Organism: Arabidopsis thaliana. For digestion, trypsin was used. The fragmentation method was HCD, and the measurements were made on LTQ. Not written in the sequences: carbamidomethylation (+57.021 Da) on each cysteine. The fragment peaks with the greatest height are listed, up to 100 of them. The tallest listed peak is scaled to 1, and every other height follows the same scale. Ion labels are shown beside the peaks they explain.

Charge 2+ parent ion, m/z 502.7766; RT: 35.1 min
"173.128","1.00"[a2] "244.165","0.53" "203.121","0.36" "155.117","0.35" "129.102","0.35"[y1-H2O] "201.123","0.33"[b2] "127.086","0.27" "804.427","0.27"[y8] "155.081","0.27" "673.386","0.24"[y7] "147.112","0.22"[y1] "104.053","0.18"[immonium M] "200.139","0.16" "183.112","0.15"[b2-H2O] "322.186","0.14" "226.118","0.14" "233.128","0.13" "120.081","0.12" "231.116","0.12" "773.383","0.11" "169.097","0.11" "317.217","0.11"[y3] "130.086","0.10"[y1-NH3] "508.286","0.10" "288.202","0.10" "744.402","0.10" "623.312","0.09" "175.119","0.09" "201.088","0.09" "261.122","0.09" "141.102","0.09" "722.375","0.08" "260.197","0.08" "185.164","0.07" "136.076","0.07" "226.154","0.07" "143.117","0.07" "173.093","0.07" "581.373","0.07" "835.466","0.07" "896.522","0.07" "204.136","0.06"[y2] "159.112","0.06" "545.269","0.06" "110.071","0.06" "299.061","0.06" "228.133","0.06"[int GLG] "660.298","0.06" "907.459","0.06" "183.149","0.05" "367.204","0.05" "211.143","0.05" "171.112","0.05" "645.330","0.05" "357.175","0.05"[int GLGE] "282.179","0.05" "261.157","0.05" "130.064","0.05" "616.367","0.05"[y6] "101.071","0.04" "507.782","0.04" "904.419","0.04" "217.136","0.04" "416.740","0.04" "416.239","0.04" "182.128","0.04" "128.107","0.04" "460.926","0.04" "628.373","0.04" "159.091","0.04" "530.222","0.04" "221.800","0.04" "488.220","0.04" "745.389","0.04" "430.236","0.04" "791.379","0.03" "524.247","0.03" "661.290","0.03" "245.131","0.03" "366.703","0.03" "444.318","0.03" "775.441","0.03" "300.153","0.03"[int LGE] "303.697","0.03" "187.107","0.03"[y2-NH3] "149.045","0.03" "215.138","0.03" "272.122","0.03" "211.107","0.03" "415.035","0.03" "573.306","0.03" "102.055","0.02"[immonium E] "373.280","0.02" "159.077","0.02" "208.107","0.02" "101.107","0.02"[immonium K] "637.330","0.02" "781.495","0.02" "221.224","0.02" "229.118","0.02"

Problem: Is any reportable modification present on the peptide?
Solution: No, nothing to report.

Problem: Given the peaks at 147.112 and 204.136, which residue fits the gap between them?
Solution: The gap comes to 57.024. The residue that fits is glycine (G), residue mass 57.021.

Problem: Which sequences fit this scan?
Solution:
* SIMGLGEIGK - almost certain

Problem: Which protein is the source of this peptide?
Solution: Alpha-barbatene synthase (BS, Q4KSH9), residues 420 to 429 (shared; other genes: 2).